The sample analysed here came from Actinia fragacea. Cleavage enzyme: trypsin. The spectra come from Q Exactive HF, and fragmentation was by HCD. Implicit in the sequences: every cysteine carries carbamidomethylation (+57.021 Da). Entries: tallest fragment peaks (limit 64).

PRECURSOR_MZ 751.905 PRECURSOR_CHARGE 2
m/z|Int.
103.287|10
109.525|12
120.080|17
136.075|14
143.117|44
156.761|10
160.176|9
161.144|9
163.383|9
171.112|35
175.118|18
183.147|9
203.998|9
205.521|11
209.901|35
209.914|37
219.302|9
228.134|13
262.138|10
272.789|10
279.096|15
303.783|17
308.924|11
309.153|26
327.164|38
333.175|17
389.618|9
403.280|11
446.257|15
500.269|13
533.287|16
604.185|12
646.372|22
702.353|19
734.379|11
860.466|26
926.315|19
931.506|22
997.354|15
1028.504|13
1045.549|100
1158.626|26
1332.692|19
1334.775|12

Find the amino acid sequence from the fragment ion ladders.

In neutral form, the 2+ precursor at m/z 751.905 has a mass of 1501.795 Da.

Beginning at water plus a proton (19.018), read the y ions from the C-terminus:
y2 262.138: +243.120 = a gap that may be D + K, or G + W, or R + S (this step gives no order)
y3 333.175: +71.037 = A
y4 446.257: +113.082 = L/I
y5 533.287: +87.030 = S
y6 646.372: +113.085 = L/I
y8 860.466: +214.094 = a gap that may be D + V (this step gives no order)
y9 931.506: +71.040 = A
y10 1045.549: +114.043 = N
y11 1158.626: +113.077 = L/I
y13 1332.692: +174.066 = possibly S + S
Spacing between the final y ion and MH+: 170.11 = a gap that may be A + V, or G + L/I (this step gives no order)

Reading, N- to C-terminus: [170.11 Da][174.066 Da]LNA[214.094 Da]LSLA[243.120 Da] (unresolved stretches are given as masses). Each L may be isoleucine.

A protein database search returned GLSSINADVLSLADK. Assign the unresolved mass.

170.11 Da is GL, whose residues add up to 170.106.
174.066 Da is SS, whose residues add up to 174.064.
214.094 Da is DV, whose residues add up to 214.095.
243.120 Da is DK, whose residues add up to 243.122.
The peptide's calculated mass is 1501.799 Da.

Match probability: 99%
Assigned peaks:
m/z 143.117: a2
m/z 171.112: b2
m/z 228.134: internal IN
m/z 262.138: y2
m/z 327.164: b4-H2O
m/z 333.175: y3
m/z 446.257: y4
m/z 533.287: y5
m/z 646.372: y6
m/z 860.466: y8
m/z 931.506: y9
m/z 1045.549: y10
m/z 1158.626: y11
m/z 1332.692: y13